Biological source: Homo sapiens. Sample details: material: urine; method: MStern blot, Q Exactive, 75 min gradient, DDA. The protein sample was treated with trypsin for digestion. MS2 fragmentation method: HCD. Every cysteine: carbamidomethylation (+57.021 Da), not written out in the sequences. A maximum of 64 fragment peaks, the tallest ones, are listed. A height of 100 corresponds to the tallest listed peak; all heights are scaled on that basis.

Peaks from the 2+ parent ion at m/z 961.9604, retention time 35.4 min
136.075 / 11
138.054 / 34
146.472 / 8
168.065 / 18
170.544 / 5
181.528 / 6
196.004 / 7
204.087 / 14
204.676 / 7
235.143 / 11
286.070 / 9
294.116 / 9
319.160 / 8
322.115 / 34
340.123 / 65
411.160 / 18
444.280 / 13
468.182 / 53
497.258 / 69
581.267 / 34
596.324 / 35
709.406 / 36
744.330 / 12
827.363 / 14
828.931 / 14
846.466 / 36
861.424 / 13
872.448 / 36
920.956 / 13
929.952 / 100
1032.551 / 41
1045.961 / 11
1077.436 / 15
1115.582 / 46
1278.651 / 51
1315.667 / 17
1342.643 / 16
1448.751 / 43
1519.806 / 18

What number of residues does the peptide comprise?
The peptide has 16 residues.

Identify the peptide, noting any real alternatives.
DSHAGLYM(ox)WHLVGHQR
Confidence: confident

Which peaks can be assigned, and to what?
136.075 (immonium Y), 322.115 (b3-H2O), 340.123 (b3), 411.160 (b4), 468.182 (b5), 497.258 (y4), 581.267 (b6), 596.324 (y5), 709.406 (y6), 744.330 (b7), 827.363 (b8-CH4SO), 846.466 (y7), 929.952 (prec-CH4SO(2+)), 1032.551 (y8), 1077.436 (b9), 1115.582 (y9-CH4SO), 1278.651 (y10-CH4SO), 1342.643 (y10), 1448.751 (y12-CH4SO)

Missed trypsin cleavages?
None present.

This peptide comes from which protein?
Secreted and transmembrane protein 1 (SECTM1, Q8WVN6), residues 109 to 124.